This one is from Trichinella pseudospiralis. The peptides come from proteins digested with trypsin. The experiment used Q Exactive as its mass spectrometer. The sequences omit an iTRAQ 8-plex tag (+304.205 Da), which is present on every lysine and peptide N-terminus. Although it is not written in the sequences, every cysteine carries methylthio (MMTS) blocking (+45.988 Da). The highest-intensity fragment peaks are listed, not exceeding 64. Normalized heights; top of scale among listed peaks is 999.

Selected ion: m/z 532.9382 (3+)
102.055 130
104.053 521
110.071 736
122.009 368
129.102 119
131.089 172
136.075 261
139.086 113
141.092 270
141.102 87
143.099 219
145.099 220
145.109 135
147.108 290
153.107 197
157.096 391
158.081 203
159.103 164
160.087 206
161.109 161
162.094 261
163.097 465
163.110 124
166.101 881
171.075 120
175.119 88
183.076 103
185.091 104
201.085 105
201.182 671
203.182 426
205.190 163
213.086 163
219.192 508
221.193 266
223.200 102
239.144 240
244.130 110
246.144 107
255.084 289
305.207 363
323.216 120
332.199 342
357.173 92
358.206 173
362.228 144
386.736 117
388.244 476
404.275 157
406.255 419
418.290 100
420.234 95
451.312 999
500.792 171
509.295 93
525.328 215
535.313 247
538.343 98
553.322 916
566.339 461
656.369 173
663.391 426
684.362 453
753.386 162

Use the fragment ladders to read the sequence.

With a charge of 3+, the precursor at m/z 532.9382 amounts to 1595.793 Da as a neutral molecule.

y series, C-terminal residue first, counted from water plus a proton (19.018):
y1 451.312: +432.294 = K(+304.21)
y2 566.339: +115.027 = D
y3 663.391: +97.052 = P
From the final y ion to the whole peptide (MH+): 933.41 = a gap of unknown composition

Stepping through the b ions from the N-terminus, beginning from a proton (1.007):
b1 406.255: +405.248 = T with the terminal +304.21
b2 553.322: +147.067 = F
b3 684.362: +131.040 = M

From b 684.362, y 663.391 and the neutral mass: 250.05 = a gap that fits C(+45.99) + T (order open)

That gives TFM(250.05 Da)PDK; these steps do not settle the rest.

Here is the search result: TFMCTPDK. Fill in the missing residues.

C(+45.99)T weighs 250.045, for the gap of 250.05.
Peptide mass: 1595.797 Da (calculated).

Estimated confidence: 0.98
Explained peaks: [(451.312, "y1+"), (566.339, "y2+"), (663.391, "y3+"), (332.199, "y3++"), (406.255, "b1+"), (553.322, "b2+"), (684.362, "b3+"), (535.313, "b2-H2O+"), (525.328, "a2+"), (656.369, "a3+"), (104.053, "imm(M)"), (305.207, "intact tag")]